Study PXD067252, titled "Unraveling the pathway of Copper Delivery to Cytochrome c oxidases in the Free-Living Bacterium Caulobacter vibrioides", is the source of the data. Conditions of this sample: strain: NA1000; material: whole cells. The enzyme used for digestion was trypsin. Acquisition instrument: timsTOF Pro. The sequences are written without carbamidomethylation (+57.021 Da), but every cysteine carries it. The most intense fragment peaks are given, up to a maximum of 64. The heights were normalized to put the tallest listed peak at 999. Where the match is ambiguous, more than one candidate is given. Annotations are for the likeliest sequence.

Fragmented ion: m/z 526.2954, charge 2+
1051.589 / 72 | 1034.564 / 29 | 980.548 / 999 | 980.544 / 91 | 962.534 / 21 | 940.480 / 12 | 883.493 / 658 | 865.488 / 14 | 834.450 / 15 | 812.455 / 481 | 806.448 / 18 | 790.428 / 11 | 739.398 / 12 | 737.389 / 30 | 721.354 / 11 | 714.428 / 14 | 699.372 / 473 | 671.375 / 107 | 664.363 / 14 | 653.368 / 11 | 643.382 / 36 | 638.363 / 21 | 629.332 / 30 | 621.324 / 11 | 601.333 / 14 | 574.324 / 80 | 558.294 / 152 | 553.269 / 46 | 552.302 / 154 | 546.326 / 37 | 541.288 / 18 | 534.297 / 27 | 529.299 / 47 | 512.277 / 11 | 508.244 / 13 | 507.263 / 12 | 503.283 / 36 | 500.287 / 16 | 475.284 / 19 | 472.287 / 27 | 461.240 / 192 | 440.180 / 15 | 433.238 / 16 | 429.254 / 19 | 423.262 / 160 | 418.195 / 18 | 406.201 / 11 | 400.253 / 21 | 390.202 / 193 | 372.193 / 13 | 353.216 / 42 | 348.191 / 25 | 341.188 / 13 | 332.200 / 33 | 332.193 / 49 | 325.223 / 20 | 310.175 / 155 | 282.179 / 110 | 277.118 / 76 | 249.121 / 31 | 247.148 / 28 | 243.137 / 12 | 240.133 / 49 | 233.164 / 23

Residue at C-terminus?
It is lysine (K).

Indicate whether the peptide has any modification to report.
Nope.

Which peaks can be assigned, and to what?
310.175 y2 +YK; 423.262 y3 +L; 552.302 y4 +E; 699.372 y5 +F; 812.455 y6 +L; 883.493 y7 +A; 980.544 y8 +P; 240.133 b3 +APA; 353.216 b4 +L; 500.287 b5 +F; 629.332 b6 +E; 534.297 y4-H2O; 341.188 y5-H2O^2; 865.488 y7-H2O; 962.534 y8-H2O; 325.223 a4; 601.333 a6; 1051.589 p; 277.118 internal FE; 282.179 internal PAL; 372.193 internal LFE-H2O; 390.202 internal LFE; 461.240 internal ALFE; 503.283 internal LFEL; 553.269 internal FELY; 558.294 internal PALFE; 671.375 internal PALFEL

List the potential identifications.
1) APALFELYK | confident

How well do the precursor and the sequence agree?
Against the calculated m/z of 526.2948, the error is +1.2 ppm.